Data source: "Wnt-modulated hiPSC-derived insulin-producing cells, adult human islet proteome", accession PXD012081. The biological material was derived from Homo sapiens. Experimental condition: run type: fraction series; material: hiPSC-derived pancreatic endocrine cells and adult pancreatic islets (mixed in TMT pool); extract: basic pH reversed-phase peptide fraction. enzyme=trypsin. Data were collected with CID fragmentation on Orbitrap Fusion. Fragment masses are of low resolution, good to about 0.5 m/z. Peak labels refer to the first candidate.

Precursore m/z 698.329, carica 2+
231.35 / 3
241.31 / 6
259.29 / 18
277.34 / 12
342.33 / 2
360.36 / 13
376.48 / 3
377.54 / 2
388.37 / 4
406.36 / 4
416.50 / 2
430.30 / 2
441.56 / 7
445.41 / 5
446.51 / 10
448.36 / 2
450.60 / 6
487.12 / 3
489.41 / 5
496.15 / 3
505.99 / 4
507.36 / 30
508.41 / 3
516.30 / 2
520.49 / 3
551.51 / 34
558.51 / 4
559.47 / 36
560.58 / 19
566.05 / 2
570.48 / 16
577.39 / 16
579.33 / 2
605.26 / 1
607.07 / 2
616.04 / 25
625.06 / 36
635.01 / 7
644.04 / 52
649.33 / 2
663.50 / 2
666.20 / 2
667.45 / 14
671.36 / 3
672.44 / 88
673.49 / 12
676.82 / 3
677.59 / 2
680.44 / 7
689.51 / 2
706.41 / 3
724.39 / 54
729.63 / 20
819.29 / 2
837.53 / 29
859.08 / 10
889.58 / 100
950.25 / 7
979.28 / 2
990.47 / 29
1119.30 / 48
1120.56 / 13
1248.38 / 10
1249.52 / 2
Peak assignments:
- 277.34: y2
- 406.36: y3
- 507.36: y4
- 667.45: y5
- 724.39: y6
- 837.53: y7
- 446.51: b2
- 559.47: b3
- 672.44: b4
- 729.63: b5
- 889.58: b6
- 990.47: b7
- 259.29: y2-H2O
- 388.37: y3-H2O
- 489.41: y4-H2O
- 706.41: y6-H2O
- 508.41: y4 isotope
- 673.49: b4 isotope
Best hit: (+229.16)-SELLGC(+57.02)TEEE
Assignment confidence: 99%
Explained intensity: 54% | Cleavages seen: 7 of 9 | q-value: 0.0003 | Protein match: EGF-like repeat and discoidin I-like domain-containing protein 3 (EDIL3, O43854) | Protein positions: 471-480 | Taxon: Homo sapiens | Order not fixed by the main ion series: S1-E2